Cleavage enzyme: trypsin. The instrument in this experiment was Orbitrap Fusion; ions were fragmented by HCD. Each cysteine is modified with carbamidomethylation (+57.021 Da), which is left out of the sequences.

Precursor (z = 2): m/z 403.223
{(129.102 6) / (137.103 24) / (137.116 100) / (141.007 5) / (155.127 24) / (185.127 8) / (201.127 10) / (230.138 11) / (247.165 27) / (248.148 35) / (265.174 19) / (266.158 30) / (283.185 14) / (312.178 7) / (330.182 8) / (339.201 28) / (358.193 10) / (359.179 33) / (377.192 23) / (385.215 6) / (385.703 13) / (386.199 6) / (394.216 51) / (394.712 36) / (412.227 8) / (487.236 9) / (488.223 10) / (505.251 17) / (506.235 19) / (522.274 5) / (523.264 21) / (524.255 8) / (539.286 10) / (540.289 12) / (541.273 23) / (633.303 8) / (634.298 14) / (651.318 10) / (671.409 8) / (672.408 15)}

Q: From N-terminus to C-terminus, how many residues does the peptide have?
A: 7 residues.

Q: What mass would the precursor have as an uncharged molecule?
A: Neutral mass: 804.431 Da; formula: (m/z − 1.00728) × 2.

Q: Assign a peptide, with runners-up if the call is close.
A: EK[Label:13C(6)15N(2)]QEAGK[Label:13C(6)15N(2)]
Assignment confidence: high, 98%

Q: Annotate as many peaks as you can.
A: 137.12 is y1-H2O, 155.13 is y1, 248.15 is b2-H2O, 265.17 is y3-H2O, 266.16 is b2, 283.19 is y3, 377.19 is b3-NH3, 394.22 is b3, 394.71 is precursor-NH3(2+), 412.23 is y4, 505.25 is b4-H2O, 506.24 is b4-NH3, 522.27 is y5-H2O, 523.26 is b4, 540.29 is y5, 633.30 is b6-H2O, 651.32 is b6

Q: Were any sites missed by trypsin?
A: No, none.

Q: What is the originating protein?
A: High mobility group nucleosome-binding domain-containing protein 3 (HMGN3, Q15651), residues 66 to 72.

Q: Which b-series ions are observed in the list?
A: b2, b3, b4 and b6.